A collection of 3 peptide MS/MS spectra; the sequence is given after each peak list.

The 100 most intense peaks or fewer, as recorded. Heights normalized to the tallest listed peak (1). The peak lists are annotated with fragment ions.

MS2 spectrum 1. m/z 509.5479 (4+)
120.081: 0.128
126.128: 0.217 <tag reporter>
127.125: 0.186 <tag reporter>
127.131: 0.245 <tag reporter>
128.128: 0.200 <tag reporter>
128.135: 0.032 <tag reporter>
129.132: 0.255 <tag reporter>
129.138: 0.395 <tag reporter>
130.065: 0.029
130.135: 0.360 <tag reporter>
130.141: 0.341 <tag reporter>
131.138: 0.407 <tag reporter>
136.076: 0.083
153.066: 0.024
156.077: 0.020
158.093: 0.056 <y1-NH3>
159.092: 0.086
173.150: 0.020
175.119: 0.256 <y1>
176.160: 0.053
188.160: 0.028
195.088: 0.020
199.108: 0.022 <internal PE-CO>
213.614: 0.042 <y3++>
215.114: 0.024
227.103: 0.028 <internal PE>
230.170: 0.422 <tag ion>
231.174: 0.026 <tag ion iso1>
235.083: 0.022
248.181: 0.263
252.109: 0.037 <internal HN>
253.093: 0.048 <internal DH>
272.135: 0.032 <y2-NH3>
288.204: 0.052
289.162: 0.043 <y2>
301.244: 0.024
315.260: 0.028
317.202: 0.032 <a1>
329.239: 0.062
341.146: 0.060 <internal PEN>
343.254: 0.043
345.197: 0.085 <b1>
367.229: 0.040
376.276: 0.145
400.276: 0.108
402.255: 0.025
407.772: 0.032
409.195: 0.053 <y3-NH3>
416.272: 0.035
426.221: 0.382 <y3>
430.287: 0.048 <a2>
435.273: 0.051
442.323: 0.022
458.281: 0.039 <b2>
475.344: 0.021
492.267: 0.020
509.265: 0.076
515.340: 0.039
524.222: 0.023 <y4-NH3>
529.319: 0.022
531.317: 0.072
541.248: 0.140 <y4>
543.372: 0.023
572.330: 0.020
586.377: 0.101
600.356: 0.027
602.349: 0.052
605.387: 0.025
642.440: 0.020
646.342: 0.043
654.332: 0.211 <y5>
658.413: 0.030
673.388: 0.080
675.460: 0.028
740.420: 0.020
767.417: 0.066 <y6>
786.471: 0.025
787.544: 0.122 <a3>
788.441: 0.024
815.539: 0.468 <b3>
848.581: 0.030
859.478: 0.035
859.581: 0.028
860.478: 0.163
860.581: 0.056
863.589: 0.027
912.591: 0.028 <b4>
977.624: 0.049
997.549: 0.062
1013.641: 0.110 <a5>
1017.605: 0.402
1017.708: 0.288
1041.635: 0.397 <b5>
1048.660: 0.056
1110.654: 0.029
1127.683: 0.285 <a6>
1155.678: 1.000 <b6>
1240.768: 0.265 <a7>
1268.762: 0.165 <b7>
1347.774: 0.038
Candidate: (tmt)-DLK(tmt)PENLLLDHNR
Conf.: very strong
Not ruled out: -
Mods: a TMT 6/10/11-plex tag on the N-terminus and a TMT 6/10/11-plex tag on K3 | Intensity explained: 69% | Neutral mass: 2034.162 Da

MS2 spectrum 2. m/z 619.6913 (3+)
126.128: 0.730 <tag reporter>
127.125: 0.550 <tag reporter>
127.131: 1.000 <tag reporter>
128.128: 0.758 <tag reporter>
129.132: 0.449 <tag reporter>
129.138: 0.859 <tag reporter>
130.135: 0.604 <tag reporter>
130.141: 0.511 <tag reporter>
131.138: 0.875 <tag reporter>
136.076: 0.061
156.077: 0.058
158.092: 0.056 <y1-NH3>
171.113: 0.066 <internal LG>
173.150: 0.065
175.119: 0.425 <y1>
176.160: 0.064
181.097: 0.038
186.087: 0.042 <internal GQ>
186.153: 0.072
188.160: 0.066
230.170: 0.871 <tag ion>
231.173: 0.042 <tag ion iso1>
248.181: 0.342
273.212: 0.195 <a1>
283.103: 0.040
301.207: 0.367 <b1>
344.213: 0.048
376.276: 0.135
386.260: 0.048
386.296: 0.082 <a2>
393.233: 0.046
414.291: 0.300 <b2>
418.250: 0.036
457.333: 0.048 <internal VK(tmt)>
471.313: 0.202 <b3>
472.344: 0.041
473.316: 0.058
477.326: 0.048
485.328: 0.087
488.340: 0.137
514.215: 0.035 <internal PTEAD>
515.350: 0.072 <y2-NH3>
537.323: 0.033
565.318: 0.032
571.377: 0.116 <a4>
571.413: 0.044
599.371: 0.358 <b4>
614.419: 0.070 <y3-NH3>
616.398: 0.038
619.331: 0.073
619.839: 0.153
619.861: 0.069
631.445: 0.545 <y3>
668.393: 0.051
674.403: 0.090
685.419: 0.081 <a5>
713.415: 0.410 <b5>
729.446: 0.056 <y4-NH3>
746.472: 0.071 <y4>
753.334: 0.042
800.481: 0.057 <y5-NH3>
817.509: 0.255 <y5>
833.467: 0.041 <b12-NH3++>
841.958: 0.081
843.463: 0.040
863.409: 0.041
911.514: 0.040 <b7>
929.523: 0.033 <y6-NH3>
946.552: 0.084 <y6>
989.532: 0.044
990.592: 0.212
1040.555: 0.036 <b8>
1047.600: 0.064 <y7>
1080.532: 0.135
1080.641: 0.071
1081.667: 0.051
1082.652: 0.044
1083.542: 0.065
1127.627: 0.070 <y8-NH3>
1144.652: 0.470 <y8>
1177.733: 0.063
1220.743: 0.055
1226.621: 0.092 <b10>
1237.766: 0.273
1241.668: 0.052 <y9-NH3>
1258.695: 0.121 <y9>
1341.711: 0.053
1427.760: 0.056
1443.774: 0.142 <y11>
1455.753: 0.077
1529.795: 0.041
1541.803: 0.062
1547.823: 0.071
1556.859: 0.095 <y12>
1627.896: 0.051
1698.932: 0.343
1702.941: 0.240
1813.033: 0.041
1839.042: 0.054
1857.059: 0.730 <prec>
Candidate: (tmt)-ALGQNPTEADVK(tmt)R
Conf.: very strong
Not ruled out: -
Mods: a TMT 6/10/11-plex tag on the N-terminus and a TMT 6/10/11-plex tag on K12 | Intensity explained: 75% | Neutral mass: 1856.052 Da

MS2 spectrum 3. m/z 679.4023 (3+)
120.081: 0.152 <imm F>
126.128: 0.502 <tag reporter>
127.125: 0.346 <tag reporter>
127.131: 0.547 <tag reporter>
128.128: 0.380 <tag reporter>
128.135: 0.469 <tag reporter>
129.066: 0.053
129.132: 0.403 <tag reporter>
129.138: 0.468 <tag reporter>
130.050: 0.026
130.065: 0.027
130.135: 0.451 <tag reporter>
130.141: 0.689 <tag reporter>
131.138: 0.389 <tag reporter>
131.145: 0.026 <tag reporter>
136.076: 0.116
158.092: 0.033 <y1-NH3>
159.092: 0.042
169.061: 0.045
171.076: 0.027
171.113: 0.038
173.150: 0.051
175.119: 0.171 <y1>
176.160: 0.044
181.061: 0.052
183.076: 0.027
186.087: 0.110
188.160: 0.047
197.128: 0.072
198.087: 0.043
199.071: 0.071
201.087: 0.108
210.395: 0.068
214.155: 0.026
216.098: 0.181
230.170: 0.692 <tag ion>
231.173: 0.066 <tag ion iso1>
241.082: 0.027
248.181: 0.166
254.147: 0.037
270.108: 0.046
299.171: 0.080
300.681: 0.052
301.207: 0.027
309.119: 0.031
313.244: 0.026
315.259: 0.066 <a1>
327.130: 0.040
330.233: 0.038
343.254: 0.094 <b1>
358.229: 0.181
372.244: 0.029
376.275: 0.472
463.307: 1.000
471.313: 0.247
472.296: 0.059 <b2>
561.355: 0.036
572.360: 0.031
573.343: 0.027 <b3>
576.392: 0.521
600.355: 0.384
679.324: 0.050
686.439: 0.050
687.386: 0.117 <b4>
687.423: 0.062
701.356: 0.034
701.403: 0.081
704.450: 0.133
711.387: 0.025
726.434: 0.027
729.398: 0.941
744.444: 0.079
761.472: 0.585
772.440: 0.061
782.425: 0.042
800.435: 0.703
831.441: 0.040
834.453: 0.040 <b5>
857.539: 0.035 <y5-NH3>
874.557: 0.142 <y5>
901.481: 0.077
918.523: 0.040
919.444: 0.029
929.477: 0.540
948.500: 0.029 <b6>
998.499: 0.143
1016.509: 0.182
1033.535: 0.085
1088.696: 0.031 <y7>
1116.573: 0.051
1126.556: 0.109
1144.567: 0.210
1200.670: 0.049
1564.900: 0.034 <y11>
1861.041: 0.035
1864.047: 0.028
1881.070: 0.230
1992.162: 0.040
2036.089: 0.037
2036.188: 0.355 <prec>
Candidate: (tmt)-LETNFNTLQTK(tmt)LR
Conf.: strong
Not ruled out: -
Mods: a TMT 6/10/11-plex tag on the N-terminus and a TMT 6/10/11-plex tag on K11 | Intensity explained: 42% | Neutral mass: 2035.185 Da

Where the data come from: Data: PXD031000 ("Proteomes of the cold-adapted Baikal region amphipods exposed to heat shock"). Whole animals (pooled for small species); reduction with TCEP, alkylation with IAA, trypsin digestion and TMT 10-plex labelling on SP3 beads; nano-UPLC C18 150-min gradient, chip-based ESI, Q Exactive HCD. Proteolysis: trypsin. For these measurements the instrument was Q Exactive. Note that fragments of known charge are reported as if singly charged.